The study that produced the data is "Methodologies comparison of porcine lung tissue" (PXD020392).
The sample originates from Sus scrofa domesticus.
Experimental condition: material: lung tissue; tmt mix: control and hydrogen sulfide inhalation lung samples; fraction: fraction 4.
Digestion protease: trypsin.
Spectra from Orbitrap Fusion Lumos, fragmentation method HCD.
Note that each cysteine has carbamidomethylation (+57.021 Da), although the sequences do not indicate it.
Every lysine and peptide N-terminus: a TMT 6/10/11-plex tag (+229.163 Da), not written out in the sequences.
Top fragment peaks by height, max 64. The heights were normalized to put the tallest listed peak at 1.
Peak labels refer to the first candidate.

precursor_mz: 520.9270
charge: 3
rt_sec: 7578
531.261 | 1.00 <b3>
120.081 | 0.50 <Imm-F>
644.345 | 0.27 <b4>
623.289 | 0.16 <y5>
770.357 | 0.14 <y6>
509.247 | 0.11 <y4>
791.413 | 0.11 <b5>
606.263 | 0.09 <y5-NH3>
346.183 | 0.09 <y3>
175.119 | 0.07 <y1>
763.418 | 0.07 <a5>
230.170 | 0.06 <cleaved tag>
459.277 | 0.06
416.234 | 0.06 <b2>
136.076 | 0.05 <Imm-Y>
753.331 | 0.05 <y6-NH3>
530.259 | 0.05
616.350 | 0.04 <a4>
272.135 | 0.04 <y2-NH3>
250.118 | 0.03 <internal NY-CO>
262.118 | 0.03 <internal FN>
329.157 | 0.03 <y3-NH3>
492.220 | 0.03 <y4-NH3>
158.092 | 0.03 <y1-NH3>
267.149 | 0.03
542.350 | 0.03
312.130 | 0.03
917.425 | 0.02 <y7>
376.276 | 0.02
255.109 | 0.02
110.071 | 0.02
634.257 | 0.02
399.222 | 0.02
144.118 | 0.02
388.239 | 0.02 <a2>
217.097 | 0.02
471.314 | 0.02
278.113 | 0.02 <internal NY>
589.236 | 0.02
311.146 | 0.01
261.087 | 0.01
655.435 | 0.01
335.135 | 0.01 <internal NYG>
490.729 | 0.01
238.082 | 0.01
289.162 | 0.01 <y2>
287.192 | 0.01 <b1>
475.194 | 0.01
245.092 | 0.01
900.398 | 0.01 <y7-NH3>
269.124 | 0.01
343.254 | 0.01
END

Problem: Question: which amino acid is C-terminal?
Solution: R, arginine.

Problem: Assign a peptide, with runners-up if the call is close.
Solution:
#1 GEDIFFNYGNR (99%)

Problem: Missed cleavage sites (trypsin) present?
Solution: No missed sites.

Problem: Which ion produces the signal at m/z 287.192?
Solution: The peak at m/z 287.192 is b1: the first residue (G), charge 1+.

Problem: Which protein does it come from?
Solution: Macrophage mannose receptor 1 (MRC1, A0A8D0UMF5), residues 112 to 122 (not unique: other genes encoding it, 29).

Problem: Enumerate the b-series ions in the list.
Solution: b1, b2, b3, b4 and b5.